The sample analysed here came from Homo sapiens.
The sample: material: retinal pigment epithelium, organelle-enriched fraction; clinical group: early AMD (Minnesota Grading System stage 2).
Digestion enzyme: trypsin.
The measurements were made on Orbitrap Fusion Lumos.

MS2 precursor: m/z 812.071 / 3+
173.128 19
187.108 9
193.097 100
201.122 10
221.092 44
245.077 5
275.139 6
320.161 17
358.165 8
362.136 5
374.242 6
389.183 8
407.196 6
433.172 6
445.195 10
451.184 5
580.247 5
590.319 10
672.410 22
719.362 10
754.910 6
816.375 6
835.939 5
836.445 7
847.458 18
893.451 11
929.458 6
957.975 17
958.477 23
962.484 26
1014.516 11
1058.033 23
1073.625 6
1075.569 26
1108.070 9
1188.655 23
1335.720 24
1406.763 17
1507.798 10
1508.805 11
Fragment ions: int SL-CO = 173.128 | int VS = 187.108 | a2 = 193.097 | int SL = 201.122 | b2 = 221.092 | int ED = 245.077 | b3 = 320.161 | int LED = 358.165 | y3 = 374.242 | b4-H2O = 389.183 | b4 = 407.196 | int SLED = 445.195 | int DYTA = 451.184 | y5 = 590.319 | y6 = 719.362 | y14++ = 835.939 | y14++ iso1 = 836.445 | y7 = 847.458 | y15++ = 893.451 | y16++ = 957.975 | y16++ iso1 = 958.477 | y8 = 962.484 | y17++ = 1014.516 | y18++ = 1058.033 | y9 = 1075.569 | y10 = 1188.655 | y11 = 1335.720 | y12 = 1406.763 | y13 = 1507.798 | y13 iso1 = 1508.805
Best candidate: GYVSLEDYTAFLIDKESENIK
Confidence: 99%
Mods: none | Elemental formula: C110H168N24O38 | Calculated monoisotopic mass: 2433.1951 Da | Bond coverage: 16 of 20 | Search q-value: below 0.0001 | Protein: Spectrin alpha chain, erythrocytic 1 (SPTA1, P02549) | Protein positions: 2332-2352 | Taxon: Homo sapiens | Precursor neutral mass: 2433.191 Da | Order not shown by the fragments: G1-Y2, S17-E18, N19-K21